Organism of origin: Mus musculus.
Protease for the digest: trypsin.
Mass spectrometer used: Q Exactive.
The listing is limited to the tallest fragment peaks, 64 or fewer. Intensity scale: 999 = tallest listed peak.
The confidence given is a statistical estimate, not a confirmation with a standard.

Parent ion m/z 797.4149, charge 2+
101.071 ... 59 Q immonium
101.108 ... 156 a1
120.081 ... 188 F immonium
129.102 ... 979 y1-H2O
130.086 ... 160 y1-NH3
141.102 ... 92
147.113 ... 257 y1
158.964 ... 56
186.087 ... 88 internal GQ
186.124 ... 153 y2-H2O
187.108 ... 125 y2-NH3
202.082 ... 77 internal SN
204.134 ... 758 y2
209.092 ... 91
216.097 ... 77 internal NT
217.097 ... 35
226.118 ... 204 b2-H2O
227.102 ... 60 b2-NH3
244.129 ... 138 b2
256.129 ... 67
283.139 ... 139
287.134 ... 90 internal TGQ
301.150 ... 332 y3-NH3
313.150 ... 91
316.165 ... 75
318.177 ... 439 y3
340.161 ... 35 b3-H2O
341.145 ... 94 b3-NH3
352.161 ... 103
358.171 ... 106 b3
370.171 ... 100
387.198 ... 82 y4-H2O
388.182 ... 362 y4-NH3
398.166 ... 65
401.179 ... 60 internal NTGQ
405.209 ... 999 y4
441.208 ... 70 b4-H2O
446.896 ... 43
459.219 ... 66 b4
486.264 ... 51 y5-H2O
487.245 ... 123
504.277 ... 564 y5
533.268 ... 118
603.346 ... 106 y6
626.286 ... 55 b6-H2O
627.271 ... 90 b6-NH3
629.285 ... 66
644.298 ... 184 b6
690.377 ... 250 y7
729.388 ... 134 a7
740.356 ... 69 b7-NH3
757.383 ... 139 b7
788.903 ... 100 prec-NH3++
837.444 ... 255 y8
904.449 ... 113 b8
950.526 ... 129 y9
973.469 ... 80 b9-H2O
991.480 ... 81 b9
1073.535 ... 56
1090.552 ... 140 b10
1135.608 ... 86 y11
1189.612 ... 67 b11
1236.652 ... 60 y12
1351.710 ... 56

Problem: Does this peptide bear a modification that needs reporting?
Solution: No, there is none to report.

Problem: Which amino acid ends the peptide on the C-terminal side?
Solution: The residue is lysine (K).

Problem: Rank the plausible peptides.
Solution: KDNTGQIFSVVSNGK - 99%

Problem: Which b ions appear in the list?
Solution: b2, b3, b4, b6, b7, b8, b9, b10 and b11.

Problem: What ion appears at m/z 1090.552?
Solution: Assignment for m/z 1090.552: b10, i.e. the first 10 residues (KDNTGQIFSV), charge 1+.

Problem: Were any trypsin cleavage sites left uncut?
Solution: Yes, 1; the enzyme did not cut after K1.

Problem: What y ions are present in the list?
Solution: y1, y2, y3, y4, y5, y6, y7, y8, y9, y11 and y12.